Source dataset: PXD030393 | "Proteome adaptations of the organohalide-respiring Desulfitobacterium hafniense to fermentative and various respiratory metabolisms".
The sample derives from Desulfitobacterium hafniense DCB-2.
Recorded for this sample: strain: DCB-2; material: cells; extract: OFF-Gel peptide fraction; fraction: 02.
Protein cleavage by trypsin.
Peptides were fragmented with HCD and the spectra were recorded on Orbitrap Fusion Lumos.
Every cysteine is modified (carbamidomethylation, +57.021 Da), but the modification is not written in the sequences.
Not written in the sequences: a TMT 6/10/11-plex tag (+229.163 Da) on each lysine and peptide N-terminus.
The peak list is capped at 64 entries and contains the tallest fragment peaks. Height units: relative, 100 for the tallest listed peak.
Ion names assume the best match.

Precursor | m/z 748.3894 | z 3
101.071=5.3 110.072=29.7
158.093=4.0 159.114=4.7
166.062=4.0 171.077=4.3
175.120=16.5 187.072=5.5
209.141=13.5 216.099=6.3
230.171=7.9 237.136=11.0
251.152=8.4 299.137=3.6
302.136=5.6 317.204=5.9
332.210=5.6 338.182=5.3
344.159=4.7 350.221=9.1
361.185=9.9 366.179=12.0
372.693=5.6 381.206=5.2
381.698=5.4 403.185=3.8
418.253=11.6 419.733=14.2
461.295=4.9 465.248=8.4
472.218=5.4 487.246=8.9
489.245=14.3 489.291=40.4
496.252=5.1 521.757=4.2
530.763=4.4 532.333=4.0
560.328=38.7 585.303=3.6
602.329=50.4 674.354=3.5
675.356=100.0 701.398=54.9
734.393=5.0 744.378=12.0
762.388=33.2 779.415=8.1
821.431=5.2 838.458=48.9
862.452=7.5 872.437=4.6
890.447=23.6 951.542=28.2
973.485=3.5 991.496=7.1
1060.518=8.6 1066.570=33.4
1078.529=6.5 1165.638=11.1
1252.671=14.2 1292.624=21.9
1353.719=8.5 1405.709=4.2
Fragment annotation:
* 101.07 = imm. Q
* 110.07 = imm. H
* 158.09 = y1-NH3+
* 175.12 = y1+
* 187.07 = internal AD
* 209.14 = internal HV-CO
* 216.10 = internal SQ
* 230.17 = intact tag
* 237.14 = internal HV
* 251.15 = internal IH
* 302.14 = internal SVD
* 317.20 = b1+
* 344.16 = y3-NH3+
* 350.22 = internal IHV
* 361.19 = y3+
* 366.18 = internal DIH
* 403.19 = internal TSVD
* 418.25 = b2+
* 419.73 = y7++
* 461.30 = a3+
* 465.25 = internal VDIH
* 472.22 = y4-NH3+
* 489.25 = y4+
* 489.29 = b3+
* 532.33 = a4+
* 560.33 = b4+
* 585.30 = y5-NH3+
* 602.33 = y5+
* 675.36 = b5+
* 701.40 = y6+
* 734.39 = a6+
* 744.38 = b6-H2O+
* 762.39 = b6+
* 838.46 = y7+
* 862.45 = a7+
* 872.44 = b7-H2O+
* 890.45 = b7+
* 951.54 = y8+
* 973.49 = b8-H2O+
* 991.50 = b8+
* 1060.52 = b9-H2O+
* 1066.57 = y9+
* 1078.53 = b9+
* 1165.64 = y10+
* 1252.67 = y11+
* 1292.62 = b11+
* 1353.72 = y12+
* 1405.71 = b12+
Top candidate: STAADSQTSVDIHVLQGER (very high)
PTMs: only the fixed ones
Matched intensity: 91%
Bond coverage: 17 of 18
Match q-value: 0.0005
Measured neutral mass: 2242.146 Da
Peptide ends: one end was not made by the enzyme